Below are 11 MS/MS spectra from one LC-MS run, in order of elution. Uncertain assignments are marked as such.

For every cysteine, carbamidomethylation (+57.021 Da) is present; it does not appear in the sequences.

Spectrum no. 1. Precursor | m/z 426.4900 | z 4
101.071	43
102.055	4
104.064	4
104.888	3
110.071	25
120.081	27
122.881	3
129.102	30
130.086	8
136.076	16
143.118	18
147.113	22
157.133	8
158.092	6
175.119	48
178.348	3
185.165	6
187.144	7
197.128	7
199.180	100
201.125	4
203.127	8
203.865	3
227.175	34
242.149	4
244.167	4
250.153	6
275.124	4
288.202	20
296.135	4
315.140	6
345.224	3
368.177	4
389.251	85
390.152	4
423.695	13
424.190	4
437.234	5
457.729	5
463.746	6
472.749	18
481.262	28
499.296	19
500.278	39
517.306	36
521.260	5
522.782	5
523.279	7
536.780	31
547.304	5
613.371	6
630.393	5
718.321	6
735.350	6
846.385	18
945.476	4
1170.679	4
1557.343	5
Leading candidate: LIVDHHGTAQLQTLR isolated at M+1 - 0.99
Chemical formula: C74H124N24O22
Matched intensity: 64%
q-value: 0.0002
What each peak is: 175.119: y1 | 288.202: y2 | 389.251: y3 | 517.306: y4 | 630.393: y5 | 227.175: b2 | 437.234: b8^2 | 472.749: b9^2 | 536.780: b10^2 | 158.092: y1-17 | 499.296: y4-18 | 500.278: y4-17 | 250.153: y4-18^2 | 613.371: y5-17 | 463.746: b9-18^2 | 199.180: a2 | 242.149: QL internal | 275.124: HH internal | 296.135: HGT internal | 390.152: DHH internal | 101.071: immonium Q | 110.071: immonium H

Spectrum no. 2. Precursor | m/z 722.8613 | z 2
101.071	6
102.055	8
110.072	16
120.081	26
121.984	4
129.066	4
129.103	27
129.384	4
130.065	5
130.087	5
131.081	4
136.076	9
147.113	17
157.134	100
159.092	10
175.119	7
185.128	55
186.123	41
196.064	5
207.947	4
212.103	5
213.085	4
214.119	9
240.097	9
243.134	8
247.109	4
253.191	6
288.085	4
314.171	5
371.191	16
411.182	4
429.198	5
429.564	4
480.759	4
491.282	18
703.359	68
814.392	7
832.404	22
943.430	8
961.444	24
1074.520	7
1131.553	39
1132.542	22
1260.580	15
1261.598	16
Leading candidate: AIEGLEEPN[Deamidated]GSSLK - 0.98
Chemical formula: C61H101N15O25
Matched intensity: 64%
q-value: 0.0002
What each peak is: 147.113: y1 | 491.282: y5 | 703.359: y7 | 832.404: y8 | 961.444: y9 | 1074.520: y10 | 1131.553: y11 | 185.128: b2 | 314.171: b3 | 371.191: b4 | 129.103: y1-18 | 130.087: y1-17 | 814.392: y8-18 | 943.430: y9-18 | 157.134: a2 | 213.085: PN[Deamidated] internal | 243.134: IE internal | 429.198: EGLE internal | 102.055: immonium E

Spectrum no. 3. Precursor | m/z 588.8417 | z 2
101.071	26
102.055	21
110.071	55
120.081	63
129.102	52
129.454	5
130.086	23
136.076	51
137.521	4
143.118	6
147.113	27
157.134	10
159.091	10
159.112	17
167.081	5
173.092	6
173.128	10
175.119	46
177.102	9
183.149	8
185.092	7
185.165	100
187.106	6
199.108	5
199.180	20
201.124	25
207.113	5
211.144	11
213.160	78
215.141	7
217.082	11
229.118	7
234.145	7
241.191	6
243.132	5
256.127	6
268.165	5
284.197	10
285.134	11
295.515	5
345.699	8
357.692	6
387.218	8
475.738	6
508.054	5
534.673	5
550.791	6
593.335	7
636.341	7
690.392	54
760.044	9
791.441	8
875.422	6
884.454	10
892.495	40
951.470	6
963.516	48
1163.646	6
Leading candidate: VLATTPSAIFR isolated at M+1 - 0.99
Chemical formula: C54H90N14O15
Matched intensity: 48%
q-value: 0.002
What each peak is: 175.119: y1 | 593.335: y5 | 690.392: y6 | 345.699: y6^2 | 791.441: y7 | 892.495: y8 | 963.516: y9 | 213.160: b2 | 284.197: b3 | 387.218: y7-18^2 | 185.165: a2 | 167.081: PS-18 internal | 173.092: AT internal | 185.092: PS internal | 199.108: TP internal | 256.127: PSA internal | 120.081: immonium F

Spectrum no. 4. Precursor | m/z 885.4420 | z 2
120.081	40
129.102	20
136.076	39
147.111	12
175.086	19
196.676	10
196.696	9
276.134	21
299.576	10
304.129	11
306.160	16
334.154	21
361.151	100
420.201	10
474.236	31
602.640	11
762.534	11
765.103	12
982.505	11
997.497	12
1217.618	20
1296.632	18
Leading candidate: [Delta:H(2)C(2)]-NYGILADATEQVGQHK - 0.40; alternatively anything else - 0.60
What each peak is: 147.111: y1 | 997.497: y9 | 1296.632: y12 | 304.129: b2 | 361.151: b3 | 474.236: b4 | 129.102: y1-18 | 276.134: a2 | 136.076: immonium Y

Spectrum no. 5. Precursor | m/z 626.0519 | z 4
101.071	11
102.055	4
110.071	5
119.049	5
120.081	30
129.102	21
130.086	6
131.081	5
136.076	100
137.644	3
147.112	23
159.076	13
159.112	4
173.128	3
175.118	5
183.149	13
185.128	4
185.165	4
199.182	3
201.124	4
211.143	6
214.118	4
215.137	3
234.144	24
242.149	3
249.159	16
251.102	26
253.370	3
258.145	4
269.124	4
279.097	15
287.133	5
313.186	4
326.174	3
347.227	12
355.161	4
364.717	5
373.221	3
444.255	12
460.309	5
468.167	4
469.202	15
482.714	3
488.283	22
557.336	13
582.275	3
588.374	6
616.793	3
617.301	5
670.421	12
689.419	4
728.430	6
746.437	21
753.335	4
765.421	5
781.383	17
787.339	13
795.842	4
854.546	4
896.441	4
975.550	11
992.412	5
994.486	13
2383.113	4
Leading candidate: DYFKDWHPLEDGSYGTQIISK isolated at M+2 - 0.99
Chemical formula: C115H163N27O36
Matched intensity: 64%
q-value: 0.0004
What each peak is: 147.112: y1 | 234.144: y2 | 347.227: y3 | 460.309: y4 | 588.374: y5 | 689.419: y6 | 746.437: y7 | 279.097: b2 | 992.412: b7 | 795.842: b13^2 | 129.102: y1-18 | 130.086: y1-17 | 728.430: y7-18 | 364.717: y7-18^2 | 787.339: b13-17^2 | 251.102: a2 | 131.081: GT-28 internal | 159.076: GT internal | 173.128: IS-28 internal | 183.149: PL-28 internal | 201.124: IS internal | 211.143: PL internal | 242.149: QI internal | 269.124: GTQ-18 internal | 287.133: GTQ internal | 101.071: immonium Q | 102.055: immonium E | 110.071: immonium H | 120.081: immonium F | 136.076: immonium Y

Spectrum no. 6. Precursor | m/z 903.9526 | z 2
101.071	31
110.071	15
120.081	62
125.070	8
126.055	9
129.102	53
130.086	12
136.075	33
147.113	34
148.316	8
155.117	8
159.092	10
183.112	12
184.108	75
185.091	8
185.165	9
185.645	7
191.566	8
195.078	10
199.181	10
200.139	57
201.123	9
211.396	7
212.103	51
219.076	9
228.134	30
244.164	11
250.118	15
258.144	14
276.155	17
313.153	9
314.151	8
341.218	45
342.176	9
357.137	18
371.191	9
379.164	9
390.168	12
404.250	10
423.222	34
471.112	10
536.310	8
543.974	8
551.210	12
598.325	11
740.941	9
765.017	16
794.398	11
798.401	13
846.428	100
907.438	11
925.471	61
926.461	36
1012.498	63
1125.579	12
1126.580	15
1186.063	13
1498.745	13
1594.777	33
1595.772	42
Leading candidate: NPPSGDLLSPYELFEK isolated at M+1 - 0.99
Chemical formula: C83H124N18O27
Matched intensity: 63%
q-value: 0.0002
What each peak is: 147.113: y1 | 276.155: y2 | 423.222: y3 | 536.310: y4 | 925.471: y7 | 1012.498: y8 | 1125.579: y9 | 1594.777: y14 | 846.428: y15^2 | 212.103: b2 | 794.398: b8 | 129.102: y1-18 | 130.086: y1-17 | 258.144: y2-18 | 195.078: b2-17 | 379.164: b4-17 | 551.210: b6-17 | 184.108: a2 | 183.112: LS-18 internal | 185.091: PS internal | 201.123: LS internal | 357.137: PSGD internal | 390.168: PYE internal | 120.081: immonium F | 136.075: immonium Y | 1126.580: y9 iso1 | 1595.772: y14 iso1

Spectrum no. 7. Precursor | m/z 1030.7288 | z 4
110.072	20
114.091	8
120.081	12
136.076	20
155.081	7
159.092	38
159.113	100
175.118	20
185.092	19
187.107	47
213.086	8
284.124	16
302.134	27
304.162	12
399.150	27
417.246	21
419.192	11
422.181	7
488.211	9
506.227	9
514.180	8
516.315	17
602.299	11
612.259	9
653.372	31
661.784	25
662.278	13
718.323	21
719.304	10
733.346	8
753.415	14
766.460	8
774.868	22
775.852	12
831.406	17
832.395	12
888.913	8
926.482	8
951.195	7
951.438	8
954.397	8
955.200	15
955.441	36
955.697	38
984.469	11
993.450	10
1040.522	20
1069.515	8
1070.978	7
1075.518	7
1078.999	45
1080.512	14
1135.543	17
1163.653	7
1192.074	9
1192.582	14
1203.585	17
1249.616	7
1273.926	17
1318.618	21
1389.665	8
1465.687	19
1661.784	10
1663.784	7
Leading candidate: SVDPGEDN[Deamidated]VTEQTNHIIIPSYASWFDYNCIHVIER - 0.35; alternatively SVDPGEDNVTEQTN[Deamidated]HIIIPSYASWFDYNCIHVIER - 0.35; alternatively SVDPGEDNVTEQTNHIIIPSYASWFDYNCIHVIER isolated at M+1 - 0.10; alternatively SVDPGEDNVTEQ[Deamidated]TNHIIIPSYASWFDYNCIHVIER - 0.10
The 1 Da shift has two readings: isotope or deamidation.
What each peak is for the first candidate: 175.118: y1 | 304.162: y2 | 417.246: y3 | 516.315: y4 | 653.372: y5 | 766.460: y6 | 926.482: y7 | 1040.522: y8 | 1203.585: y9 | 602.299: y9^2 | 1318.618: y10 | 1465.687: y11 | 733.346: y11^2 | 1078.999: y17^2 | 1135.543: y18^2 | 1192.074: y19^2 | 1069.515: y26^3 | 955.441: y32^4 | 187.107: b2 | 302.134: b3 | 284.124: b3-18 | 159.113: a2 | 155.081: PG internal | 185.092: PS internal | 213.086: DP internal | 399.150: DPGE internal | 419.192: PSYA internal | 506.227: PSYAS internal | 514.180: PGEDN[Deamidated] internal | 110.072: immonium H | 120.081: immonium F | 136.076: immonium Y | 159.092: immonium W | 955.697: y32^4 iso1 | 1192.582: y19^2 iso1

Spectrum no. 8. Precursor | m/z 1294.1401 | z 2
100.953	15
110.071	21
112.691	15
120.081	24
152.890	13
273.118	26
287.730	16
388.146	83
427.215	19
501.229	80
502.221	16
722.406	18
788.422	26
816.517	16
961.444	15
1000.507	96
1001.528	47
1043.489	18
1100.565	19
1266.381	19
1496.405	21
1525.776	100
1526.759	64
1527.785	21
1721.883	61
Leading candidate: DTGNIFSEPVPLSEVPDYLDHIK isolated at M+2 - 0.90
Chemical formula: C117H177N27O39
Matched intensity: 63%
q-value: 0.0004
What each peak is: 788.422: y6 | 1000.507: y8 | 1525.776: y13 | 1721.883: y15 | 388.146: b4 | 501.229: b5 | 961.444: b9 | 273.118: TGN internal | 427.215: PLSE internal | 110.071: immonium H | 120.081: immonium F

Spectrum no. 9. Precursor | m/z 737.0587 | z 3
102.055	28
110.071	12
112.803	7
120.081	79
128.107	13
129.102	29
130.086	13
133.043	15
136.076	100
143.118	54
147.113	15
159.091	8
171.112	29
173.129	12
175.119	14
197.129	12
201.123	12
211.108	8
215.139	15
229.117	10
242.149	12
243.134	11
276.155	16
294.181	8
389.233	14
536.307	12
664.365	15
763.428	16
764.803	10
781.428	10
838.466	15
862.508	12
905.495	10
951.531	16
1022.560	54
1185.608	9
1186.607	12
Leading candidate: GLALFHAQLAYCVVQFLEK isolated at M+2 - 0.99
Chemical formula: C104H159N25O26S
Matched intensity: 82%
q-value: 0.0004
What each peak is: 147.113: y1 | 276.155: y2 | 389.233: y3 | 536.307: y4 | 664.365: y5 | 763.428: y6 | 862.508: y7 | 1185.608: y9 | 171.112: b2 | 242.149: b3 | 838.466: b8 | 951.531: b9 | 1022.560: b10 | 129.102: y1-18 | 130.086: y1-17 | 143.118: a2 | 215.139: LE-28 internal | 243.134: LE internal | 102.055: immonium E | 110.071: immonium H | 120.081: immonium F | 133.043: immonium C(cam) | 136.076: immonium Y | 1186.607: y9 iso1

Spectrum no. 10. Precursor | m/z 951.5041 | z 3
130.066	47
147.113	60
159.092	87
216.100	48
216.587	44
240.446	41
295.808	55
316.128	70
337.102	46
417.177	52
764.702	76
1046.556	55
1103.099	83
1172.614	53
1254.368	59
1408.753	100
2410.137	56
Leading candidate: WETVEPLDTGLSLAEDEELVLHLLK isolated at M+3 - 0.60; alternatively anything else - 0.40
What each peak is: 147.113: y1 | 1408.753: y12 | 1103.099: y20^2 | 316.128: b2 | 417.177: b3 | 159.092: immonium W

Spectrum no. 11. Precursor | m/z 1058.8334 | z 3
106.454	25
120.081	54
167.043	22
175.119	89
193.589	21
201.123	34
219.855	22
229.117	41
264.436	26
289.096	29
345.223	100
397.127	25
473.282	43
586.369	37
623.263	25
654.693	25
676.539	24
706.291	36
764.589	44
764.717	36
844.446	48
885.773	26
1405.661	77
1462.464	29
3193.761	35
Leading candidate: LSDCSLGDSASTSFLLLCQCLEELQGIR isolated at M+2 - 0.90
Chemical formula: C132H218N36O48S3
Matched intensity: 53%
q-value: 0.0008
What each peak is: 175.119: y1 | 345.223: y3 | 473.282: y4 | 586.369: y5 | 844.446: y7 | 1405.661: y11 | 201.123: b2 | 289.096: CQ internal | 120.081: immonium F

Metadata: This sample is of Mus musculus origin. Experimental condition: strain: E14 embryonic stem cells; material: nuclear extract; genotype: endogenous N-terminal FLAG-HA-tagged Kat6b; treatment: FLAG affinity purification, bait KAT6B; extract: anti-FLAG pull-down eluate, in-gel trypsin digest. Peptides were generated by digestion with trypsin. The mass spectrometer used was Orbitrap Fusion Lumos, with HCD as the fragmentation method.